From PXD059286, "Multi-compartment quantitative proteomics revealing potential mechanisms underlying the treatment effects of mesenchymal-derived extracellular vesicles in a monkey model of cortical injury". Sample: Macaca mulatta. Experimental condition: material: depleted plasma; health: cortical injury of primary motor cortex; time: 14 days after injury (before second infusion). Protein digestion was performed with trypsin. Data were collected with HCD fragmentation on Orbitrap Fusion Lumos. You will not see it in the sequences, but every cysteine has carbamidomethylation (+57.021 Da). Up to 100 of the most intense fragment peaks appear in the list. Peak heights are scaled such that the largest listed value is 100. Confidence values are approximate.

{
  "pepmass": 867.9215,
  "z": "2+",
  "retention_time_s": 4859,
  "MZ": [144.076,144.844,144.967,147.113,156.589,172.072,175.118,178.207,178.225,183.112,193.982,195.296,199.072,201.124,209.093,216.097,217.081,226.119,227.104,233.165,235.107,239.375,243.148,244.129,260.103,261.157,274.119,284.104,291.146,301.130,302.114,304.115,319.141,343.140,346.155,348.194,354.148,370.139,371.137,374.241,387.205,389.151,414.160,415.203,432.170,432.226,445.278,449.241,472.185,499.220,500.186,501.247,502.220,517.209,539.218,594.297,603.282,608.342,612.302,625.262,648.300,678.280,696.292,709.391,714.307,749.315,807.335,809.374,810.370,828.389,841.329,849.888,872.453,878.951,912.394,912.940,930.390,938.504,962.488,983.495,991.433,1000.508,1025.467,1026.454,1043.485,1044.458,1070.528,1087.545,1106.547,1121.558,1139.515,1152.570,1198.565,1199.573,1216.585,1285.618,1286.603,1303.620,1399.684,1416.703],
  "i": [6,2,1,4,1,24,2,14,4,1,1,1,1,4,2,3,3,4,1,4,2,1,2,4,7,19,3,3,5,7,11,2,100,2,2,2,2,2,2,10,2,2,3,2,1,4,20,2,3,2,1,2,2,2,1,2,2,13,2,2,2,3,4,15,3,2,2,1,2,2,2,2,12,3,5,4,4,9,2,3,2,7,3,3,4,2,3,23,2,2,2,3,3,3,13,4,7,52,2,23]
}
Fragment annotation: y1+ +K 147.113, y2+ +N 261.157, y3+ +L 374.241, y4+ +A 445.278, y5+ +Y 608.342, y6+ +T 709.391, y7+ +Y 872.453, y8+ +Q 1000.508, y9+ +S 1087.545, y10+ +E 1216.585, y11+ +S 1303.620, y12+ +I 1416.703, b2+ +NG 172.072, b3+ +F 319.141, b4+ +I 432.226, b6+ +SE 648.300, b9+ +SQY 1026.454, y2-H2O+ 243.148, y2-NH3+ 244.129, y11-H2O+ 1285.618, y11-NH3+ 1286.603, y12-NH3+ 1399.684, b3-H2O+ 301.130, b3-NH3+ 302.114, b4-NH3+ 415.203, b5-H2O+ 501.247, a2+ 144.076, a3+ 291.146, int. IS-H2O 183.112, int. SE-H2O 199.072, int. IS 201.124, int. SQ 216.097, int. SE 217.081, int. YA 235.107, int. SES 304.115, int. FIS 348.194, int. TYAL 449.241, int. YTYA 499.220
Match: NGFISESQYTYALNK
Confidence in the match: 99%
Other possibilities: n/a
Error: +1.4 ppm
Intensity explained: 72%
Order taken from the database: N1-G2